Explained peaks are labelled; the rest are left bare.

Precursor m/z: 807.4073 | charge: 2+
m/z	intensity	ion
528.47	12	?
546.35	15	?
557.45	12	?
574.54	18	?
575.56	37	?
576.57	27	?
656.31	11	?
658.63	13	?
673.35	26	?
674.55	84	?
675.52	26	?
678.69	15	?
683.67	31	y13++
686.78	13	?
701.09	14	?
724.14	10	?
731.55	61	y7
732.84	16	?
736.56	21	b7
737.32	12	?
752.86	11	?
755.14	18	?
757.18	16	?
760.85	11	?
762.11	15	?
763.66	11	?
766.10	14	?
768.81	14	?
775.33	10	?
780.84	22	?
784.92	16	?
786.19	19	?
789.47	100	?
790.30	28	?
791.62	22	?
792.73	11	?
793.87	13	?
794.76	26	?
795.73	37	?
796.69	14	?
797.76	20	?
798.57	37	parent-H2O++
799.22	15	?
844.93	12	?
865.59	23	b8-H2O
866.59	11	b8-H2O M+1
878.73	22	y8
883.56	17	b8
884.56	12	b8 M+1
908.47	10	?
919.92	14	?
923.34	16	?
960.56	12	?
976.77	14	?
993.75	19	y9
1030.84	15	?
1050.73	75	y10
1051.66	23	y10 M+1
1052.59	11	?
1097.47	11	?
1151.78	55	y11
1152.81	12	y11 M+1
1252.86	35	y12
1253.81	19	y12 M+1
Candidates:
#1 FTLTTGDFPTLGSEK (near certain)
Formula: C73H112N16O25
Theoretical neutral mass: 1612.7985 Da
Precursor error: +1.0 ppm
Matched intensity: 34%
Cleavages seen: 7 of 14
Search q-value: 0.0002
Neutral mass: 1612.800 Da

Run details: The sample was taken from Selaginella moellendorffii. Experimental condition: run type: fraction series; material: green tissue; extract: native protein extract, size exclusion chromatography; fraction: SEC fraction 06. Digestion: trypsin. The mass spectrometer used for acquisition was Orbitrap Fusion Lumos. Fragment m/z values are accurate only to about 0.5.